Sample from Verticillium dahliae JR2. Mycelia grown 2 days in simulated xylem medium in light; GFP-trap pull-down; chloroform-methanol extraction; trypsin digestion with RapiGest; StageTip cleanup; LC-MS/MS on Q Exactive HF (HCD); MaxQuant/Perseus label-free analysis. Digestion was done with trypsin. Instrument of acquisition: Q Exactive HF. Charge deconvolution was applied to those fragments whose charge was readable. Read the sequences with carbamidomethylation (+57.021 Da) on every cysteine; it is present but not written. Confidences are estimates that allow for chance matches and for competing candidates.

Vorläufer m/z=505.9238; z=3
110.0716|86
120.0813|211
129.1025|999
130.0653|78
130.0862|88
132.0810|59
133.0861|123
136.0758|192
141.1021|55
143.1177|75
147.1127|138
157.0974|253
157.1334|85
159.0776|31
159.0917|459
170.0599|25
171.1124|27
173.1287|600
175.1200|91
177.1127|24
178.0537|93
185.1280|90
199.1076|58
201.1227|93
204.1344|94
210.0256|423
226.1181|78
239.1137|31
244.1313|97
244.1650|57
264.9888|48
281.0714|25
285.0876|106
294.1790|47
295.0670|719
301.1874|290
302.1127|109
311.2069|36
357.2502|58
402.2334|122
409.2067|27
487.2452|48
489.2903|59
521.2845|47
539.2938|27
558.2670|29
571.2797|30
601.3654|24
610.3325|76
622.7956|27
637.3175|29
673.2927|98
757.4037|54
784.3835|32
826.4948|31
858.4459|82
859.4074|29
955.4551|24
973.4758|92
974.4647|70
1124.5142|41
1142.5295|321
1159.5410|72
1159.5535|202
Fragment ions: 147.1127 = y1, 204.1344 = y2, 301.1874 = y3, 402.2334 = y4, 539.2938 = y5, 610.3325 = y6, 757.4037 = y7, 858.4459 = y8, 973.4758 = y9, 487.2452 = y9++, 1159.5535 = y10, 157.0974 = b2, 244.1313 = b3, 130.0862 = y1-NH3, 521.2845 = y5-H2O, 955.4551 = y9-H2O, 1142.5295 = y10-NH3, 571.2797 = y10-H2O++, 226.1181 = b3-H2O, 129.1025 = a2, 171.1124 = TP-CO internal, 173.1287 = SI-CO internal, 199.1076 = TP internal, 201.1227 = SI internal, 239.1137 = HT internal, 302.1127 = WD internal, 110.0716 = imm(H), 120.0813 = imm(F), 159.0917 = imm(W)
ID: GVSIWDTFAHTPGK (confidence 99%)
Elemental formula: C70H102N18O20 | Theoretical neutral mass: 1514.7518 Da | Precursor mass error: -1.5 ppm | Explained intensity: 61% | Backbone bonds with an ion: 12 of 13 | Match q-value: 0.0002 | Measured neutral mass: 1514.750 Da | Order not fixed by the main ion series: G1-V2